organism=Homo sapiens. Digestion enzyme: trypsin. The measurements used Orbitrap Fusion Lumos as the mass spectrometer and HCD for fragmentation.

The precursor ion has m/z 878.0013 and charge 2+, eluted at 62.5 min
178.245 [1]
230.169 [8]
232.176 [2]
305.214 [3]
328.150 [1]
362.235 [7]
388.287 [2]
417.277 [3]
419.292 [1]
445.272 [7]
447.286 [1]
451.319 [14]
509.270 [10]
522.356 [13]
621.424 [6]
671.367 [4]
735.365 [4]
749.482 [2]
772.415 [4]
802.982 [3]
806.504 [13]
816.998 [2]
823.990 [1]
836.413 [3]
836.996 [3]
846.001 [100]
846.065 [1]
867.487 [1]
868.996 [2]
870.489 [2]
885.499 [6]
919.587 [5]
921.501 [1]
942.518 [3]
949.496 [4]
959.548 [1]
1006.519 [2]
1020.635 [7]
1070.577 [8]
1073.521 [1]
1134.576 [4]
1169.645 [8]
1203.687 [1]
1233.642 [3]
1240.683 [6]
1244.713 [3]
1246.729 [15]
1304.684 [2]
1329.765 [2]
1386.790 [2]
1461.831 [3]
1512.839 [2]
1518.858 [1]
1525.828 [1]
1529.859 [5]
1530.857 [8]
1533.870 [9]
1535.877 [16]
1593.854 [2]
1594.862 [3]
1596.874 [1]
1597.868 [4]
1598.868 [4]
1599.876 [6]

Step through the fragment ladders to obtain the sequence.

Neutral precursor mass: 1753.988 Da, from m/z 878.0013 at charge 2+.

y ions, from the C-terminus, starting at water plus a proton (19.018):
y1 451.319: +432.301 = K(+304.21)
y2 522.356: +71.037 = A
y3 621.424: +99.068 = V
y4 749.482: +128.058 = Q
y5 806.504: +57.022 = G
y6 919.587: +113.083 = L/I
y7 1020.635: +101.048 = T
y9 1246.729: +226.094 = a gap that could be E + P
Step from the last y ion to MH+: 508.27 = a gap that could be G + M(+15.99), after taking off the terminal +304.21

b series, reading in from the N-terminus, initial value a proton (1.007):
b1 362.235: +361.228 = G with the terminal +304.21
b2 509.270: +147.035 = M(+15.99)
b4 735.365: +226.095 = a gap that could be E + P
b5 836.413: +101.048 = T
b6 949.496: +113.083 = L/I
b7 1006.519: +57.023 = G
b8 1134.576: +128.057 = Q
b9 1233.642: +99.066 = V
b10 1304.684: +71.042 = A
Step from the last b ion to MH+ less water: 432.30 = K(+304.21)

The steps fix [+304.2071]-GM[+15.9949]<226.095>TLGQVAK[+304.2071], where a mass stands for residues that they leave open. Mass does not tell L from I, so L stands for either.

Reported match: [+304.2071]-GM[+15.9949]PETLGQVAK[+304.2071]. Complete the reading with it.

226.095 = PE (calculated 226.095)
Total: 1753.989 Da calculated, 1753.988 Da from the precursor.

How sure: firm
Peak annotations:
451.319 y1
522.356 y2
621.424 y3
749.482 y4
806.504 y5
919.587 y6
1020.635 y7
1246.729 y9
362.235 b1
509.270 b2
735.365 b4
836.413 b5
949.496 b6
1006.519 b7
1134.576 b8
1233.642 b9
1304.684 b10
1329.765 y10-CH4SO
445.272 b2-CH4SO
671.367 b4-CH4SO
772.415 b5-CH4SO
885.499 b6-CH4SO
942.518 b7-CH4SO
1070.577 b8-CH4SO
1169.645 b9-CH4SO
1240.683 b10-CH4SO
921.501 a6
846.001 prec-CH4SO^2+
868.996 prec-H2O^2+
328.150 int PET
305.214 tag ion